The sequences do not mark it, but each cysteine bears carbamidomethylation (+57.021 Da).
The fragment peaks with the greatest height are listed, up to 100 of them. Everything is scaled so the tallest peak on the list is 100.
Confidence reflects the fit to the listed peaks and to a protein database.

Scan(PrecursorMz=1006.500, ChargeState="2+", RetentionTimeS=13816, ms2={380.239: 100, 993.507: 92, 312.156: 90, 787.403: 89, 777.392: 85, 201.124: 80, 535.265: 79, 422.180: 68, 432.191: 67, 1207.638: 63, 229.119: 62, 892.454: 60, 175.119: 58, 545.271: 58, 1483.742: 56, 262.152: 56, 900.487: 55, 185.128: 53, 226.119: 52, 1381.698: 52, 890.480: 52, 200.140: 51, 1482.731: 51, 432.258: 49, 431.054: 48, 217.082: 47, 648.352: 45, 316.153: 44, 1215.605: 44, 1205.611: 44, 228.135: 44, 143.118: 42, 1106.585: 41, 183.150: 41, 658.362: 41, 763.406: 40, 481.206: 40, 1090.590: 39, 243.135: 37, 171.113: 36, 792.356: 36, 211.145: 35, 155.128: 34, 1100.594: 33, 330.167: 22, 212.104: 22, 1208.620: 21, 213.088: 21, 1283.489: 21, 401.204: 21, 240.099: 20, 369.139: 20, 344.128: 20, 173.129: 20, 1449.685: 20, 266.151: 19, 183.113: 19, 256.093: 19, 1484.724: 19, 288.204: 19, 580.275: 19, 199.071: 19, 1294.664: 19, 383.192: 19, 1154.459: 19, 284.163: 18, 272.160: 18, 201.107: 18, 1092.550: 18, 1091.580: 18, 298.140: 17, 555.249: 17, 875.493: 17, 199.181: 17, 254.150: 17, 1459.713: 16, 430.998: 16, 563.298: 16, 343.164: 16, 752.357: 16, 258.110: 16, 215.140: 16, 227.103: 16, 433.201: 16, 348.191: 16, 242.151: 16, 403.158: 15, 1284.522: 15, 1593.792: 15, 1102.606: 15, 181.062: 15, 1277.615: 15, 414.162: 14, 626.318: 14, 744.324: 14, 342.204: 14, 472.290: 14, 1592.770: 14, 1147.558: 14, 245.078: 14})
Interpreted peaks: y1 +R (175.119), y2 +S (262.152), y4 +GI (432.258), y5 +M (563.298), y8 +ESL (892.454), y9 +T (993.507), y10 +I (1106.585), y11 +T (1207.638), y12 +S (1294.664), y13 +S (1381.698), b2 +ES (217.082), b3 +L (330.167), b4 +A (401.204), y15-NH3 (1593.792), b2-H2O (199.071), b3-H2O (312.156), b4-H2O (383.192), int SLA-H2O (254.150), int SLA (272.160)
Proposed sequence: ESLAQTSSTITESLMGISR via the M+1 peak, moderate, 75% / ESLAQ(+0.98)TSSTITESLMGISR, very weak, 15%

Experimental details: Sample source (organism): Homo sapiens. Sample conditions: material: eutopic endometrial stromal cells; method: SILAC spike-in standard, Q Exactive LC-MS/MS. The peptides result from digestion with trypsin. The technique used to fragment the peptides was HCD.